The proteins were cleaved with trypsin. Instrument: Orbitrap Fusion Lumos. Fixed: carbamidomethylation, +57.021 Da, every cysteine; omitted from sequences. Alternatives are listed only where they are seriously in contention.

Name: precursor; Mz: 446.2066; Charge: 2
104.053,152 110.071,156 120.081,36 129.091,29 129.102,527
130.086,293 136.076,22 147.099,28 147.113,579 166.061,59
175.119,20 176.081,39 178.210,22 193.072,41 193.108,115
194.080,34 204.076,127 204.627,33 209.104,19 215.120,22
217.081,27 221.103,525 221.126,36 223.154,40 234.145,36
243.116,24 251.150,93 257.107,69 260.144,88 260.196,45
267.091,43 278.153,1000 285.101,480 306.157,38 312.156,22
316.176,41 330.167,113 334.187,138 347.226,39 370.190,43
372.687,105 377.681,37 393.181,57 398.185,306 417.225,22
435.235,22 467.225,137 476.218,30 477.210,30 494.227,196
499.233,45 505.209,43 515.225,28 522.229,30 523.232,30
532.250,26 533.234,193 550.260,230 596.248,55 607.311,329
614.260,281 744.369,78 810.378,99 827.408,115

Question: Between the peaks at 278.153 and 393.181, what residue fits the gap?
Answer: A residue mass of 115.027, that of aspartate (D), matches the observed gap of 115.028.

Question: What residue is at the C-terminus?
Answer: Lysine [K].

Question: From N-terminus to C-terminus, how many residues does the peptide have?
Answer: It has 7 residues.

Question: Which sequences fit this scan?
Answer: M[Oxidation]HITDMK
P(correct): 0.99
Other candidates: none close

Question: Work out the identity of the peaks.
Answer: 104.05 is immonium M; 110.07 is immonium H; 129.10 is y1-H2O; 130.09 is y1-NH3; 147.11 is y1; 217.08 is int(TD); 221.10 is b2-CH4SO; 223.15 is int(HI-CO); 251.15 is int(HI); 257.11 is a2; 260.14 is y2-H2O; 267.09 is b2-H2O; 278.15 is y2; 285.10 is b2; 312.16 is int(ITD-H2O); 330.17 is int(ITD); 334.19 is b3-CH4SO; 370.19 is a3; 372.69 is y6++; 393.18 is y3; 398.19 is b3; 435.24 is b4-CH4SO; 467.23 is int(HITD); 476.22 is y4-H2O; 494.23 is y4; 499.23 is b4; 550.26 is b5-CH4SO; 596.25 is b5-H2O; 607.31 is y5; 614.26 is b5; 744.37 is y6

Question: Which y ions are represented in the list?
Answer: y1, y2, y3, y4, y5 and y6.